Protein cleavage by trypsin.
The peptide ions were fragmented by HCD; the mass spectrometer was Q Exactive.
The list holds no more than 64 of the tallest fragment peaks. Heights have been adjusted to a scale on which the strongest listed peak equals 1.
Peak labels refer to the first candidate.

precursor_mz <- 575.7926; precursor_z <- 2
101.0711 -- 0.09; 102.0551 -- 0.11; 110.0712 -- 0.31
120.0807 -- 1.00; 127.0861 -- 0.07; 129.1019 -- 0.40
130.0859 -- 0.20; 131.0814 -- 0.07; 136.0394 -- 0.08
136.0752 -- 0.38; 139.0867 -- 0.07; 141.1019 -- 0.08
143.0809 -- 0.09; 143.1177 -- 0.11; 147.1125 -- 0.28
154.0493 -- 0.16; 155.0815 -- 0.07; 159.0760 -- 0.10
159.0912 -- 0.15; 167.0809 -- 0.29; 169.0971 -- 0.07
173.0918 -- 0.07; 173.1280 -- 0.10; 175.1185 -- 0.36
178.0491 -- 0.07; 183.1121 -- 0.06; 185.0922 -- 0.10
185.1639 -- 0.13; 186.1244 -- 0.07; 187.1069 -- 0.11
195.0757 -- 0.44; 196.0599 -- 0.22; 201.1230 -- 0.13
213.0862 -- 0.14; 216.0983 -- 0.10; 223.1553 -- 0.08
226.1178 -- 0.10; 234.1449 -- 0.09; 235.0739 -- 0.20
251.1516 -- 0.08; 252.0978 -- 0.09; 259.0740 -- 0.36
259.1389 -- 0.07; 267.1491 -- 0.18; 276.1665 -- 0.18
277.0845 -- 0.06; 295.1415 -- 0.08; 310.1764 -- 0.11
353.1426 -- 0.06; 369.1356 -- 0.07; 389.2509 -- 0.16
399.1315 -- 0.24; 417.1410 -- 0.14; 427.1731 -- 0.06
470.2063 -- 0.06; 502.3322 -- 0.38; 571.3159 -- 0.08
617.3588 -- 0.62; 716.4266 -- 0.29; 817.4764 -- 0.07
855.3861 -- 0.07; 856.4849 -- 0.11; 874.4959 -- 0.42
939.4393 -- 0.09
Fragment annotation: {"y5+": 617.3588, "y8+": 874.4959, "y4+": 502.3322, "y1+": 175.1185, "b2-H2O+": 259.0740, "y6+": 716.4266, "y2+": 276.1665, "y3+": 389.2509, "b2-CH4SO+": 213.0862, "b4-H2O+": 417.1410, "a1+": 102.0551, "y8-H2O+": 856.4849, "y7+": 817.4764, "y2-NH3+": 259.1389, "b2+": 277.0845}
Interpretation: EM[Oxidation]GTVDLLTR
Est. probability: 99%
Formula: C47H83N13O18S; Theoretical neutral mass: 1149.5700 Da; Mass error: +0.6 ppm; Cleavages seen: 8 of 9; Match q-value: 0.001; Observed mass: 1149.571 Da; Order taken from the database: E1-M2